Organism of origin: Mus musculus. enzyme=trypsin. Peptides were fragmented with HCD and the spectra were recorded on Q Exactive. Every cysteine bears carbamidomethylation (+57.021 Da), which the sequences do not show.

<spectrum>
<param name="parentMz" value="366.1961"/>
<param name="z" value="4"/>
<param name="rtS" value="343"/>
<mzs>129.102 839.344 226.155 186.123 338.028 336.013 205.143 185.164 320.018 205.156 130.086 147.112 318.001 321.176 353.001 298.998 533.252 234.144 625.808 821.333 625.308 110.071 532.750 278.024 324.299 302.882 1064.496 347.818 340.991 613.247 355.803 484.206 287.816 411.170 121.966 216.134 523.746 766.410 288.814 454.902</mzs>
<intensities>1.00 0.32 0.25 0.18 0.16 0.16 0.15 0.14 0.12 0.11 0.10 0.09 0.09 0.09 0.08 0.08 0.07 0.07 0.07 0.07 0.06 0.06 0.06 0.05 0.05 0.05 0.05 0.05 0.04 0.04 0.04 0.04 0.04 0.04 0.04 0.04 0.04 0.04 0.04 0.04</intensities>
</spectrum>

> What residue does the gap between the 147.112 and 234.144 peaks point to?
The peaks are 87.032 apart, matching serine (S) with residue mass 87.032.

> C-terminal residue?
K (lysine).

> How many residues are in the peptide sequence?
The peptide has 13 residues.

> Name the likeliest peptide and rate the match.
VLGKPKPEEM[Dioxidation]SSK
Reliability: 90%

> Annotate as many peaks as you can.
129.102 -> y1-H2O | 130.086 -> y1-NH3 | 147.112 -> y1 | 185.164 -> a2 | 216.134 -> y2-H2O | 234.144 -> y2 | 321.176 -> y3 | 411.170 -> y7-H2O 2+ | 454.902 -> y12 3+ | 484.206 -> y4 | 523.746 -> y9-H2O 2+ | 532.750 -> y9 2+ | 533.252 -> y9 2+ 13C | 613.247 -> y5 | 625.308 -> y11 2+ | 625.808 -> y11 2+ 13C | 821.333 -> y7-H2O | 839.344 -> y7 | 1064.496 -> y9

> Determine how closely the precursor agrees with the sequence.
Expected m/z 366.1959; deviation +0.6 ppm.

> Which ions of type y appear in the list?
y1, y2, y3, y4, y5, y7, y9, y11 and y12.

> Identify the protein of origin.
Myosin light chain 4 (Myl4, P09541), residues 93 to 105.